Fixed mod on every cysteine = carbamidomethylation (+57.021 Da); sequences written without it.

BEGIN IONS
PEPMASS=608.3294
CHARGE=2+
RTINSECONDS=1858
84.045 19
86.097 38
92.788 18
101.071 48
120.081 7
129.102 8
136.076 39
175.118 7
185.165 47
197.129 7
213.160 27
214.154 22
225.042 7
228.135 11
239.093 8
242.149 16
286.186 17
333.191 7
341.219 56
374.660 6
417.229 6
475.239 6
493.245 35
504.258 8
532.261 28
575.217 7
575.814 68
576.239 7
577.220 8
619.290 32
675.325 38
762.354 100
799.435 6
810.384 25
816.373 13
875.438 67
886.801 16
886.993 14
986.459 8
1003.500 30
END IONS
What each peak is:
ion	m/z
y2	286.186
y3	417.229
y4	504.258
y6	675.325
y7	762.354
y8	875.438
y9	1003.500
b2	213.160
b3	341.219
b8	799.435
y9-NH3	986.459
y9-H2O++	493.245
a2	185.165
internal QI-CO	214.154
internal VQ	228.135
internal QI	242.149
imm. Q-NH3	84.045
imm. L/I	86.097
imm. Q	101.071
Putative peptide: IVQISGNSMPR[Methyl] (near certain, 99%)
Elemental formula: C51H90N16O16S | Monoisotopic mass: 1214.6441 Da | Precursor error: +0.1 ppm | Matched intensity: 64% | Cleavages seen: 7 of 10 | Protein: SAFB-like transcription modulator (SLTM, Q9NWH9) | Precursor neutral mass: 1214.644 Da | Order taken from the database: I1-V2, G6-N7, P10-R11

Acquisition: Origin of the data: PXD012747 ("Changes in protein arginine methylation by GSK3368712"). Source organism: Homo sapiens. Protease used: trypsin. Frag. method: HCD.